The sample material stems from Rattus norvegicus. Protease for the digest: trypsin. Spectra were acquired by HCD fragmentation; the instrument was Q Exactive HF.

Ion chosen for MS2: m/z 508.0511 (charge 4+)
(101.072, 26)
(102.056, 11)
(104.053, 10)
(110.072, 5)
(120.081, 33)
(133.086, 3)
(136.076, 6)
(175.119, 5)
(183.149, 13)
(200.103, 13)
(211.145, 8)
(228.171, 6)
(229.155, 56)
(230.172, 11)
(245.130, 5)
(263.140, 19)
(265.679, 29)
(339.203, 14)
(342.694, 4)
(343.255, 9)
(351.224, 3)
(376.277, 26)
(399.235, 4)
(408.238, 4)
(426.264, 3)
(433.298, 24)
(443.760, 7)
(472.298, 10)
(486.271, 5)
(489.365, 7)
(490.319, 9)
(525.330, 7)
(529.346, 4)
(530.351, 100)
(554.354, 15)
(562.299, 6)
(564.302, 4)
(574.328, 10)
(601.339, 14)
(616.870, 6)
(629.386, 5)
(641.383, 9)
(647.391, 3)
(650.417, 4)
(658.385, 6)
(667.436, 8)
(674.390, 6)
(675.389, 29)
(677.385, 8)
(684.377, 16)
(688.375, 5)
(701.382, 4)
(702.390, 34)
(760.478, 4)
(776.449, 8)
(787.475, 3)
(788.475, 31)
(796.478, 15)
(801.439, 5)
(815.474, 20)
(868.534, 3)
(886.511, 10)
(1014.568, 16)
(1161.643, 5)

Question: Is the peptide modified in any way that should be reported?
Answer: Yes. Modification list: a TMT 6/10/11-plex tag on the N-terminus and a TMT 6/10/11-plex tag on K14.

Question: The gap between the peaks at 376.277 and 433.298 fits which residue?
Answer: The residue matching the gap of 57.021 is glycine (G), residue mass 57.021.

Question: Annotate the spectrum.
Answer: {"y1": 376.277, "y2": 433.298, "y3": 530.351, "y3++": 265.679, "b1": 343.255, "b2": 472.298, "b3": 601.339, "b4": 702.390, "b5": 815.474, "b6": 886.511, "b7": 1014.568, "b8": 1161.643, "y4-NH3": 641.383, "y6-NH3++": 426.264, "b4-H2O": 684.377, "a4": 674.390, "a5": 787.475, "internal PL-CO": 183.149, "internal AQ": 200.103, "internal PL": 211.145, "internal FP": 245.130, "internal PLQ": 339.203, "internal QFPL": 486.271, "Q immonium": 101.072, "E immonium": 102.056, "F immonium": 120.081, "whole tag": 230.172}

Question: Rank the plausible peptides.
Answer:
  [TMT6plex]-LEETLAQFPLQPGK[TMT6plex]: very strong, 99%

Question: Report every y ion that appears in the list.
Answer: y1, y2 and y3.

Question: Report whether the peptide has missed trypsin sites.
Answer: It has none.

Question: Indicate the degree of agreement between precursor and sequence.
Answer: Expected m/z 508.0488; deviation +4.5 ppm.